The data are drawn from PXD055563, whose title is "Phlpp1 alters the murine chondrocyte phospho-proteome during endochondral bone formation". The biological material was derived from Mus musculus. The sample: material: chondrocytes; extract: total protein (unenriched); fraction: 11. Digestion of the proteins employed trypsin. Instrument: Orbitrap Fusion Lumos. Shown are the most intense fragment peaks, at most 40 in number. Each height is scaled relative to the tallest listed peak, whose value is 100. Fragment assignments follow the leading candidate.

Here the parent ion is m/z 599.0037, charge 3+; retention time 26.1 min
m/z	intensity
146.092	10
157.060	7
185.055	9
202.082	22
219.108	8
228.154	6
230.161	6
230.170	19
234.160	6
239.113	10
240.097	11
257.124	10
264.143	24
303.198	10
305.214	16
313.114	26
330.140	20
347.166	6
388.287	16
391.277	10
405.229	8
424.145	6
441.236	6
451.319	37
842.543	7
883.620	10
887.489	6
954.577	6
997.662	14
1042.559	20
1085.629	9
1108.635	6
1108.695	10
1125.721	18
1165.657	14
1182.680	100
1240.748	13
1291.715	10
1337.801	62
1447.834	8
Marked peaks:
- 451.319: y1
- 883.620: y2
- 997.662: y3
- 1125.721: y4
- 1240.748: y5
- 1337.801: y6
- 202.082: b2
- 330.140: b3
- 1108.695: y4-NH3
- 185.055: b2-NH3
- 313.114: b3-NH3
- 887.489: int PDQNK(tmtpro)
- 305.214: whole tag
Candidates, best first:
1. SNQQPDQNK(tmtpro)K(tmtpro) (confidence 99%)
Modifications: a TMTpro tag on K9 and a TMTpro tag on K10
Calculated monoisotopic mass: 1793.9881 Da
Cleavages seen: 8 of 9
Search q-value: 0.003
Protein match: KIAA0040 (4930523C07Rik, Q8CE67)
Location: 58-67
Measured neutral mass: 1793.989 Da
Stretches of unproven order: S1-N2